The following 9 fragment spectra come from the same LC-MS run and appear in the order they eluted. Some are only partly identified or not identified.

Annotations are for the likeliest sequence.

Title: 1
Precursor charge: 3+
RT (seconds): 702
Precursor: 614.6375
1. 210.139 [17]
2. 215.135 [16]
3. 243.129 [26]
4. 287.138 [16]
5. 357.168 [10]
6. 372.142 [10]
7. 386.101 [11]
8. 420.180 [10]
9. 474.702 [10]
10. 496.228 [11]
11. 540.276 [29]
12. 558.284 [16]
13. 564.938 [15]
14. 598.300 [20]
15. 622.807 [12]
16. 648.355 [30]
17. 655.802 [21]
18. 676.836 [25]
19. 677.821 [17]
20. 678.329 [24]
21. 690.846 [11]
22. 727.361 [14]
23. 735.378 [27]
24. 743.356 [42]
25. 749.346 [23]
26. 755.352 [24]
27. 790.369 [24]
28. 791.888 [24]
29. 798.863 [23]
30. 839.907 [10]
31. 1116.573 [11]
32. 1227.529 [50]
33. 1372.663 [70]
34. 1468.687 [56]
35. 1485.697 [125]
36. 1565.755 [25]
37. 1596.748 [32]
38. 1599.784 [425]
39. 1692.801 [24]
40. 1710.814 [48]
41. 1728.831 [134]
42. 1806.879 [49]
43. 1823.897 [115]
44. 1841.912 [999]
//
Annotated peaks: 648.355: y6, 735.378: y7 +S, 558.284: y10(2+) +KDH, 622.807: y11(2+) +E, 1372.663: y12 +Q, 1599.784: y14 +LN, 1728.831: y15 +E, 243.129: b2 +LE, 727.361: b6, 690.846: b12(2+), 755.352: b13(2+) +E, 1596.748: b14 +S, 798.863: b14(2+), 677.821: y12-H2O(2+), 678.329: y12-NH3(2+), 1468.687: y13-H2O, 791.888: y14-NH3(2+), 1710.814: y15-H2O, 790.369: b14-NH3(2+), 839.907: b15-NH3(2+), 215.135: a2, 1841.912: precursor
Possible sequences:
  LELNQEKDHSSVESVK 0.99
Precursor neutral mass: 1840.891 Da
Cleavage: one end was not made by the enzyme

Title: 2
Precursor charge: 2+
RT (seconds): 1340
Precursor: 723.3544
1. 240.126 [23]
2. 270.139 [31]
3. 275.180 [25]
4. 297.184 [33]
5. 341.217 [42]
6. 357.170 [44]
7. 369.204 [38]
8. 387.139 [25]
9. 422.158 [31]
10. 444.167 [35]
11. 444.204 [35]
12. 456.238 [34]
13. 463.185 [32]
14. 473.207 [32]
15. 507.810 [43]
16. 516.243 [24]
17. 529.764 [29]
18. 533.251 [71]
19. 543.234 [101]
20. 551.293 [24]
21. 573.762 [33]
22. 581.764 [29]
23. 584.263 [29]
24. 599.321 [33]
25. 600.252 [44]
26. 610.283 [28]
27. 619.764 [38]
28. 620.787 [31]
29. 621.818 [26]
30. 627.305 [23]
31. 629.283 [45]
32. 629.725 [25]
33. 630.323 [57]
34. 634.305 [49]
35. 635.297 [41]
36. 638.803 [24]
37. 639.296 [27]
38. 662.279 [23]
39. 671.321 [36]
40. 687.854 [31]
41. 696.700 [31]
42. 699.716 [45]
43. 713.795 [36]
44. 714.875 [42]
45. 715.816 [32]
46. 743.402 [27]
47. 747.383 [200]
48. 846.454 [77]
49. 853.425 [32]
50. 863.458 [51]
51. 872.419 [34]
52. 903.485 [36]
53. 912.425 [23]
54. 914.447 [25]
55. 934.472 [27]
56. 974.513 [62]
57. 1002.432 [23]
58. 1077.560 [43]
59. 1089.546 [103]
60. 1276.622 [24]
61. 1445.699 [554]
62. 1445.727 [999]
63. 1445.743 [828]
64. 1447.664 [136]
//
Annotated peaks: 533.251: y5, 634.305: y6 +T, 747.383: y7 +L, 846.454: y8 +V, 903.485: y9 +G, 974.513: y10 +A, 1089.546: y11 +D, 543.234: b6, 600.252: b7 +G, 1445.699: precursor
Possible sequences:
  VAGEDAGVLTEEGAK 0.99
Precursor neutral mass: 1444.694 Da
Cleavage: one end was not made by the enzyme

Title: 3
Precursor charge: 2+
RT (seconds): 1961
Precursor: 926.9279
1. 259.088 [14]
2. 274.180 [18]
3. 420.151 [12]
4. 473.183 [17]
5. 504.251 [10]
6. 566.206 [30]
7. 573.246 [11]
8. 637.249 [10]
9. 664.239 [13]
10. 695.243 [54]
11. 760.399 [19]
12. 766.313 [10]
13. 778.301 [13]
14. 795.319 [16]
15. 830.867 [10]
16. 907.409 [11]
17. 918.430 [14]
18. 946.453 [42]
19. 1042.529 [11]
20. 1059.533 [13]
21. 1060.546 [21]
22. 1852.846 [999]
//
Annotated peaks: 760.399: y6, 946.453: y8 +DA, 1059.533: y9 +L, 566.206: b5, 695.243: b6 +E, 907.409: b8 +VL, 1042.529: y9-NH3, 830.867: b15-H2O(2+), 918.430: precursor-NH3(2+), 1852.846: precursor
Possible sequences:
  SAYDEEVLDAEKNDVR 0.90
Precursor neutral mass: 1851.841 Da
Cleavage: one end was not made by the enzyme

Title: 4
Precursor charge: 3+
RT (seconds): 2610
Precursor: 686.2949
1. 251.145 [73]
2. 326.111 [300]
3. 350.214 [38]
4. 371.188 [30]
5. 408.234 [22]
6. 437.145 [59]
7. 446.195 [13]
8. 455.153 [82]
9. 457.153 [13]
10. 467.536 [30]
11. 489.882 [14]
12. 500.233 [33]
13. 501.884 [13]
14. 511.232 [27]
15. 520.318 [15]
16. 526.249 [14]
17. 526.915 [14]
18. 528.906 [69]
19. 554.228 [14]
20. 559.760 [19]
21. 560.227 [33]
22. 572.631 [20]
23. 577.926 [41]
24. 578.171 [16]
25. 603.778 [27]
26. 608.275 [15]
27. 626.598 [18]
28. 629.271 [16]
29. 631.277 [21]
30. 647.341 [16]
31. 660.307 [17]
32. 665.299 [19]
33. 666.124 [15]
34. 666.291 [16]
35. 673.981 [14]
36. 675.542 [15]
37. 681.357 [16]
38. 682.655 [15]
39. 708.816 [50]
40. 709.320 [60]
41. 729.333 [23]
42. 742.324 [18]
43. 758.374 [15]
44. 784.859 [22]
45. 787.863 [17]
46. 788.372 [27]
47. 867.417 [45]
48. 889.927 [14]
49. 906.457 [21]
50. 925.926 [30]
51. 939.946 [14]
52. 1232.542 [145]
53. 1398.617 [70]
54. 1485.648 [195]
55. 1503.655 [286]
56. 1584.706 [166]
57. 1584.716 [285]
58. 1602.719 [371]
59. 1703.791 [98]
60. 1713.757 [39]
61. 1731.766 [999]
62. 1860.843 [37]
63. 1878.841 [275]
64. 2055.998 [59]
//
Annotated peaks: 326.111: y2 +FC(cam), 455.153: y3 +E, 554.228: y4 +V, 251.145: b2 +LH, 350.214: b3 +V, 520.318: b5 +GI, 1232.542: b12, 665.299: b13(2+) +P, 708.816: b14(2+) +S, 1503.655: b15 +S, 1602.719: b16 +V, 1731.766: b17 +E, 1878.841: b18 +F, 437.145: y3-H2O, 1398.617: b14-H2O, 1485.648: b15-H2O, 1584.716: b16-H2O, 1713.757: b17-H2O, 1860.843: b18-H2O, 371.188: int(PSSV), 500.233: int(PSSVE), 709.320: b14(2+) 13C
Possible sequences:
  LHVGIC(cam)GEHGGDPSSVEFC(cam) 0.99
Precursor neutral mass: 2055.863 Da
Cleavage: one end was not made by the enzyme

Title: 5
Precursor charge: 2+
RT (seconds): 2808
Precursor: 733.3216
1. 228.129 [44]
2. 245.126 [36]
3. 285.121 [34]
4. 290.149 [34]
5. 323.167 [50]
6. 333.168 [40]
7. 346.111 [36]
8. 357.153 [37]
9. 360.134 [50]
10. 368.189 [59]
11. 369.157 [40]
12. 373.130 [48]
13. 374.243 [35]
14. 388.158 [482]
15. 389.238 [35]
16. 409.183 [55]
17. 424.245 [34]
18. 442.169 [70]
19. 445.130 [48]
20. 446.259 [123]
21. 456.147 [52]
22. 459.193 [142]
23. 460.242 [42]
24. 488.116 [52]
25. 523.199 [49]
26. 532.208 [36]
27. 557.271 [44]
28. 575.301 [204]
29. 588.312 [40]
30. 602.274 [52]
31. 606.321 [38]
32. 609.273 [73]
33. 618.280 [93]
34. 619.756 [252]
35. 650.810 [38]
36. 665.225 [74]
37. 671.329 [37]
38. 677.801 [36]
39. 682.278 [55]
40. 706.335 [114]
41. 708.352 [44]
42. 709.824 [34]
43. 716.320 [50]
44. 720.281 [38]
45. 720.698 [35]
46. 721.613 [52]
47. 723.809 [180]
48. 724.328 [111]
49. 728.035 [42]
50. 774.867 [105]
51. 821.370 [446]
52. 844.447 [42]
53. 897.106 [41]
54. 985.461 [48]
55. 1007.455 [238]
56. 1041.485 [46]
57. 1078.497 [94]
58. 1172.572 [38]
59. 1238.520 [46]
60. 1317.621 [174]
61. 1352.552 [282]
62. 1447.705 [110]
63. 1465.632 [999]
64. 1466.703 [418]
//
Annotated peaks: 389.238: y3 +LEK, 446.259: y4 +G, 575.301: y5 +E, 706.335: y6 +M, 821.370: y7 +D, 1007.455: y8 +W, 1078.497: y9 +A, 1238.520: y10 +C(cam), 619.756: y10(2+), 1352.552: y11 +N, 388.158: b3 +LNC(cam), 459.193: b4 +A, 442.169: b4-NH3, 724.328: precursor-H2O(2+), 1465.632: precursor
Possible sequences:
  LNC(cam)AWDMEGLEK 0.99
Precursor neutral mass: 1464.629 Da
Cleavage: one end was not made by the enzyme

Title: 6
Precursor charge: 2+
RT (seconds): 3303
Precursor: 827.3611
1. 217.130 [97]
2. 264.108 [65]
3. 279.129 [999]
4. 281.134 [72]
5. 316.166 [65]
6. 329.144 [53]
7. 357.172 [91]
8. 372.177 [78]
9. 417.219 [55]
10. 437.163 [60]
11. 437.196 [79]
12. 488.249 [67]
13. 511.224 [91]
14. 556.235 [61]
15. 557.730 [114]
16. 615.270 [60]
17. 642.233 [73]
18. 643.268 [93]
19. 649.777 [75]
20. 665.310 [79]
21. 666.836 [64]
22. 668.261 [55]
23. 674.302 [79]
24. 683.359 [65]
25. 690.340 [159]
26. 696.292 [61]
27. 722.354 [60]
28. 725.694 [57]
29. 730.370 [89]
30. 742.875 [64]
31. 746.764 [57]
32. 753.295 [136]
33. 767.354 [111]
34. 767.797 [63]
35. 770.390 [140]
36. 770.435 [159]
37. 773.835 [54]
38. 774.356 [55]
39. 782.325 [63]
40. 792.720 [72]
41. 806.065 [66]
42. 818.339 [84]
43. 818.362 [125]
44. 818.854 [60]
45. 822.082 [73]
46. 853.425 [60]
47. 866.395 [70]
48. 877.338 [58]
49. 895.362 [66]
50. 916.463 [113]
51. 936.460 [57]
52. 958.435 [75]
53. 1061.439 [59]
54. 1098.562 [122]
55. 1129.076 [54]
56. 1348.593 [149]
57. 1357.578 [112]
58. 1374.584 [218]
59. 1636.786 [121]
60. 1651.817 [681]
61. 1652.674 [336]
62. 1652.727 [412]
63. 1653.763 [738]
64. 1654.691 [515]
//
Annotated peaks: 279.129: y2 +PY, 437.196: y4 +GT, 696.292: y6 +MQ, 316.166: b3 +MLA, 417.219: b4 +T, 690.340: b6 +C(cam)I, 958.435: b8 +HM, 1357.578: b12-H2O, 818.362: precursor-H2O(2+), 818.854: precursor-NH3(2+)
Possible sequences:
  MLATC(cam)IHMMQGTPY 0.45
Precursor neutral mass: 1652.708 Da

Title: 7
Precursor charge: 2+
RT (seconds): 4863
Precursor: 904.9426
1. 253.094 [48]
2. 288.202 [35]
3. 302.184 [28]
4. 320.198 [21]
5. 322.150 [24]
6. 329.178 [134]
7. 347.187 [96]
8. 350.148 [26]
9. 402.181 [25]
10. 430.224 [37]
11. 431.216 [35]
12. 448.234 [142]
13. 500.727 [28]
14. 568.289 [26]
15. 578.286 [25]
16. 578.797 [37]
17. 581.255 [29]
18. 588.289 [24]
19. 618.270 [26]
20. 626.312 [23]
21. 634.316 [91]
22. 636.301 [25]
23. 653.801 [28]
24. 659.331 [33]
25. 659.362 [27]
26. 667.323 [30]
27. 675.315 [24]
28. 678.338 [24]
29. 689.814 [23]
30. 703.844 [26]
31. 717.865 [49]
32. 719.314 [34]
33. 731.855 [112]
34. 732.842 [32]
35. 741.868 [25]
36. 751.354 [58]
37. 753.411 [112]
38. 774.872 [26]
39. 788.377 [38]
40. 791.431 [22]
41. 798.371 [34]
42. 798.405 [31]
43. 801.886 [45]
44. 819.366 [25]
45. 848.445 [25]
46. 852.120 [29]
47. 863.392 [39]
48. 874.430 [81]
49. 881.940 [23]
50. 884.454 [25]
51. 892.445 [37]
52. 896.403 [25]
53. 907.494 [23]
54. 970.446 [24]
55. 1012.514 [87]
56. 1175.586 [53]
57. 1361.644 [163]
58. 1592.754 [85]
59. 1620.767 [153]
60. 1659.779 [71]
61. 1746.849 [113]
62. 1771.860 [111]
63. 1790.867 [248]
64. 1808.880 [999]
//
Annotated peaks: 347.187: y4, 448.234: y5 +T, 634.316: y6 +W, 753.411: b7, 884.454: b8 +M, 1012.514: b10 +GA, 1175.586: b11 +Y, 588.289: b11(2+), 1361.644: b12 +W, 731.855: b13(2+) +T, 1620.767: b15 +GT, 329.178: y4-H2O, 430.224: y5-H2O, 751.354: b14-H2O(2+), 801.886: b15-H2O(2+), 1659.779: b16-H2O, 1808.880: precursor
Possible sequences:
  KPAIDDIMGAYWTGTGI 0.90
Precursor neutral mass: 1807.871 Da
Cleavage: one end was not made by the enzyme

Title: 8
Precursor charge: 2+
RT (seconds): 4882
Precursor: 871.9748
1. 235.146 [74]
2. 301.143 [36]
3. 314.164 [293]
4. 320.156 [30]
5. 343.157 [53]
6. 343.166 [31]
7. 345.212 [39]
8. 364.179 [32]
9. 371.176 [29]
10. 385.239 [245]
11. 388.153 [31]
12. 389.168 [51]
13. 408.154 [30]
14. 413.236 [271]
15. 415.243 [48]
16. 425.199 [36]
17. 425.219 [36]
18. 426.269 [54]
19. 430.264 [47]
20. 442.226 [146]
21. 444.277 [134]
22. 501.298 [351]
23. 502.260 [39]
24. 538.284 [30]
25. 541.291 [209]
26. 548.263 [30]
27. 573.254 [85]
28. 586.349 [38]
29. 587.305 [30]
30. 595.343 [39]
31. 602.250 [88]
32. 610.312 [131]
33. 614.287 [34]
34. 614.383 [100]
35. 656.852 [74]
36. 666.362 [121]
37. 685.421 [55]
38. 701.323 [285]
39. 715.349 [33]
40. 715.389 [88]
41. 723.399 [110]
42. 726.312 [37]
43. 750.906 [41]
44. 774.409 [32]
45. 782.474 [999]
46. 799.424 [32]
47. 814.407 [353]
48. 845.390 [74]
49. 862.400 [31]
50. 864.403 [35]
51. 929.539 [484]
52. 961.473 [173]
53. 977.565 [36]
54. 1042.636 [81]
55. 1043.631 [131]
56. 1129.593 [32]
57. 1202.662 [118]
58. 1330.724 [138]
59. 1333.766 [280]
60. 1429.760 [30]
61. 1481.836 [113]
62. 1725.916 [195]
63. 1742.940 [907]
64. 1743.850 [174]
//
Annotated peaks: 444.277: y4, 501.298: y5 +G, 614.383: y6 +L, 685.421: y7 +A, 782.474: y8 +P, 929.539: y9 +F, 1042.636: y10 +I, 1202.662: y11 +C(cam), 1330.724: y12 +Q, 1429.760: y13 +V, 715.389: y13(2+), 314.164: b3 +VVD, 413.236: b4 +V, 541.291: b5 +Q, 701.323: b6 +C(cam), 814.407: b7 +I, 961.473: b8 +F, 426.269: y4-H2O, 656.852: y12-H2O(2+), 385.239: a4, 1742.940: precursor, 343.157: int(DVQ), 442.226: int(VDVQ)
Possible sequences:
  VVDVQC(cam)IFPALGPLSK 0.99
Precursor neutral mass: 1741.935 Da
Cleavage: one end was not made by the enzyme

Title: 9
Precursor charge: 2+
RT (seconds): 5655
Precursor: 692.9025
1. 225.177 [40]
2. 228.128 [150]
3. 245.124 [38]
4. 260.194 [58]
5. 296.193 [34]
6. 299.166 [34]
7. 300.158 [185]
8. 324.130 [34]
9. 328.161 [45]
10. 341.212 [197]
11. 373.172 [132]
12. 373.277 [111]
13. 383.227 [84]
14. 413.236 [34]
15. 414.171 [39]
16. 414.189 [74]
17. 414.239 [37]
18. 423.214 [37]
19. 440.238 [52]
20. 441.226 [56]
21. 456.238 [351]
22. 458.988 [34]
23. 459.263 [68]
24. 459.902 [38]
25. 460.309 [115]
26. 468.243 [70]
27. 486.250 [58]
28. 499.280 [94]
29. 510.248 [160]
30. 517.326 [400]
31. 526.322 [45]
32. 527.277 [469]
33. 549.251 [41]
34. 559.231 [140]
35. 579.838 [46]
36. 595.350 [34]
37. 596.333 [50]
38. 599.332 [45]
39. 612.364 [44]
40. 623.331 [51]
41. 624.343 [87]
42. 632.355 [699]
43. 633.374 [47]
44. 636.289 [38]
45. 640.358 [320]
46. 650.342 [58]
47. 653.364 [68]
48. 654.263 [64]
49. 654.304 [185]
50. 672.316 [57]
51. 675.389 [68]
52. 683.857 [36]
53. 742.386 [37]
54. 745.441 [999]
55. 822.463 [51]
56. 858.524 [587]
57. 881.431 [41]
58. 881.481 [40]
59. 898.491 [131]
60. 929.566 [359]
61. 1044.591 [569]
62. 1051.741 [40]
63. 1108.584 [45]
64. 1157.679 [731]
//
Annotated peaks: 260.194: y2 +LK, 373.277: y3 +I, 460.309: y4 +S, 517.326: y5 +G, 632.355: y6 +D, 745.441: y7 +L, 858.524: y8 +I, 929.566: y9 +A, 1044.591: y10 +D, 1157.679: y11 +I, 228.128: b2 +(cam)-GI, 341.212: b3 +I, 456.238: b4 +D, 527.277: b5 +A, 640.358: b6 +I, 499.280: a5, 612.364: a6, 413.236: int(IIDA)
Possible sequences:
  (cam)-GIIDAILDGSILK 0.70
Precursor neutral mass: 1383.790 Da

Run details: Digested with trypsin.